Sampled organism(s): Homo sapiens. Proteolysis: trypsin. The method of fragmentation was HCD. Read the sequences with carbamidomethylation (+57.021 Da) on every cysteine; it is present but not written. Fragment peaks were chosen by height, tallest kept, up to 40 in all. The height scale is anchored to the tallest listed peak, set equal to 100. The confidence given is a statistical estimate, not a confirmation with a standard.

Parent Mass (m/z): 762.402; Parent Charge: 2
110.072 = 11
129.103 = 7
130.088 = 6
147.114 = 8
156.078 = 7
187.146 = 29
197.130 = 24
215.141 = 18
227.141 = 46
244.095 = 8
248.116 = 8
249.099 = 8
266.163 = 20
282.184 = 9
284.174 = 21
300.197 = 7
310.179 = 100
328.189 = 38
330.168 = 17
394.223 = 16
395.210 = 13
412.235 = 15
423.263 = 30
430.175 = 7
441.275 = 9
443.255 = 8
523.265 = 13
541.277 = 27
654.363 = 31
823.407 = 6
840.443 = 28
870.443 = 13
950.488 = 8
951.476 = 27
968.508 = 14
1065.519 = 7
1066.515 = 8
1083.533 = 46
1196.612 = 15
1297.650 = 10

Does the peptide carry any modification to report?
Yes, the peptide carries acetylation on the N-terminus.

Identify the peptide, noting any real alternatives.
[Acetyl]-ALTLDQWLEQHK
Estimated confidence: 99%
Other possibilities: n/a

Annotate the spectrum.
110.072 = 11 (imm H)
129.103 = 7 (y1-H2O)
130.088 = 6 (y1-NH3)
147.114 = 8 (y1)
156.078 = 7 (unknown)
187.146 = 29 (int(LT-CO))
197.130 = 24 (int(LT-H2O))
215.141 = 18 (int(LT))
227.141 = 46 (b2)
244.095 = 8 (int(DQ))
248.116 = 8 (unknown)
249.099 = 8 (unknown)
266.163 = 20 (y2-H2O)
282.184 = 9 (unknown)
284.174 = 21 (y2)
300.197 = 7 (a3)
310.179 = 100 (b3-H2O)
328.189 = 38 (b3)
330.168 = 17 (int(TLD))
394.223 = 16 (y3-H2O)
395.210 = 13 (y3-NH3)
412.235 = 15 (y3)
423.263 = 30 (b4-H2O)
430.175 = 7 (int(DQW))
441.275 = 9 (b4)
443.255 = 8 (int(LTLD))
523.265 = 13 (y4-H2O)
541.277 = 27 (y4)
654.363 = 31 (y5)
823.407 = 6 (unknown)
840.443 = 28 (y6)
870.443 = 13 (b7)
950.488 = 8 (y7-H2O)
951.476 = 27 (y7-NH3)
968.508 = 14 (y7)
1065.519 = 7 (y8-H2O)
1066.515 = 8 (y8-H2O iso1)
1083.533 = 46 (y8)
1196.612 = 15 (y9)
1297.650 = 10 (unknown)

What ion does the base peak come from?
Ion b3-H2O is the peak at m/z 310.179: the first 3 residues (ALT), charge 1+ after loss of water.

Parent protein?
NmrA-like family domain-containing protein 1 (NMRAL1, Q9HBL8), residues 282 to 293.

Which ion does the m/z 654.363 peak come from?
The annotation at m/z 654.363 is y5, which stands for the last 5 residues (LEQHK), charge 1+.